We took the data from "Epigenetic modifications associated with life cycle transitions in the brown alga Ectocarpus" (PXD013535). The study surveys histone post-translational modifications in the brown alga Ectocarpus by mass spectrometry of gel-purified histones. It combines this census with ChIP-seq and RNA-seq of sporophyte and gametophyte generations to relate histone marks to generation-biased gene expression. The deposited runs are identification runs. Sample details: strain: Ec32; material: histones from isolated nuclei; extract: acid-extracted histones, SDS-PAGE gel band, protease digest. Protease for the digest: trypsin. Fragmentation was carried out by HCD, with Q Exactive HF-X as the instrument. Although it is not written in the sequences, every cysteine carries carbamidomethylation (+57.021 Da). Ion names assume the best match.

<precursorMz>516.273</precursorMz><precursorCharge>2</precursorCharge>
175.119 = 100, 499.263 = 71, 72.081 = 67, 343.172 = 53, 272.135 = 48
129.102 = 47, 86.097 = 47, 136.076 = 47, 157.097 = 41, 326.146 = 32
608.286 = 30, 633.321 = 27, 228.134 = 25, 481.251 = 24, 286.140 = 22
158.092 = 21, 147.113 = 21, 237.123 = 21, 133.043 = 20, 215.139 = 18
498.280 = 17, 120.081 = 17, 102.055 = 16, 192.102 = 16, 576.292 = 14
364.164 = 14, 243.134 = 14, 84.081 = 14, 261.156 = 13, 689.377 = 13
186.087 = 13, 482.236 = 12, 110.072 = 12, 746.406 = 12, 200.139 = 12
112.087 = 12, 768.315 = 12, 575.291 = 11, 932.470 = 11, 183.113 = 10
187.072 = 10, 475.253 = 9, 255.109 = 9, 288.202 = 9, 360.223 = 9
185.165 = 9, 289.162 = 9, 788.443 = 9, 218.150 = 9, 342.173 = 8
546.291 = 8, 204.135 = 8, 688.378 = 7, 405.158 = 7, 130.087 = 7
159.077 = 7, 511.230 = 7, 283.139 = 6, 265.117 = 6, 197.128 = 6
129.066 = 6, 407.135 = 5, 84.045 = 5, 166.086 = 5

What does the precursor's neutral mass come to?
The value is 1030.531 Da, the product of (m/z − 1.00728) and 2.

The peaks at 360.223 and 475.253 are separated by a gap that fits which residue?
Difference 115.030, in line with aspartate (D) (residue mass 115.027).

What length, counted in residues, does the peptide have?
Residue count: 11.

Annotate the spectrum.
y(1)+ (147.113), y(2)+ (204.135), y(3)+ (261.156), y(4)+ (360.223), y(5)+ (475.253), y(6)+ (546.291), y(7)+ (633.321), y(8)+ (746.406), y(10)+ (932.470), b(2)+ (157.097), b(3)+ (286.140), y(1)-NH3+ (130.087), a(2)+ (129.102), immonium V (72.081), immonium E-H2O (84.045), immonium K-NH3 (84.081), immonium L/I (86.097), immonium E (102.055)

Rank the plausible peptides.
VGELSADVGGK
Assignment confidence: 99%
Lower-ranked matches: nothing close
Probably mixed in: YTCPFCGK (2+), giving b(2)+ (265.117), y(3)+ (364.164), y(4)+ (511.230), y(5)+ (608.286), y(6)+ (768.315)